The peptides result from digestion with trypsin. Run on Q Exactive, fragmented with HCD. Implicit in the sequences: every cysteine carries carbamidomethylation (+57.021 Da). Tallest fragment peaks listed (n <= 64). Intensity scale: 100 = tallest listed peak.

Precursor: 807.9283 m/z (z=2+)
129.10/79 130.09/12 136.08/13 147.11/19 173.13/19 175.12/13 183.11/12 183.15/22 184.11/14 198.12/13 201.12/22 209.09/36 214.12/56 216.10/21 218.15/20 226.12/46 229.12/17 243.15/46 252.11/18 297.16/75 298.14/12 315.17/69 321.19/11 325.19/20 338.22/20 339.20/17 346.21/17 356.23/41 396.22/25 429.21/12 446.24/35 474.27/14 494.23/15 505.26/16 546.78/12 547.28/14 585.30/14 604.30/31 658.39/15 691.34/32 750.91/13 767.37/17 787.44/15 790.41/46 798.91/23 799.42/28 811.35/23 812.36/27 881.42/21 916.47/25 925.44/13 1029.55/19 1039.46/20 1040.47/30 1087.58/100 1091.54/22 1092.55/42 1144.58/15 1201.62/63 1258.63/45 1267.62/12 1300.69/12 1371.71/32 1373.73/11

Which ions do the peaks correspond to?
y1: 147.11
y2: 218.15
y5: 505.26
y6: 691.34
y7: 790.41
y10: 1087.58
y11: 1201.62
y12: 1300.69
b2: 214.12
b3: 315.17
y1-18: 129.10
y1-17: 130.09
y2-17: 201.12
b3-18: 297.16
b3-17: 298.14
b4-18: 396.22
p-17^2: 799.42
internal NTVN: 429.21

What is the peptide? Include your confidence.
* VNTVNPTVVWTDAAK, probability 99%
Probable co-eluting peptide: NKLNDLEEALQQAK [z=2] - b2 243.15, y3 346.21, b3 356.23, y4 474.27, b5 585.30, y6 658.39, y7 787.44, y8 916.47, y10 1144.58, y11 1258.63, y12 1371.71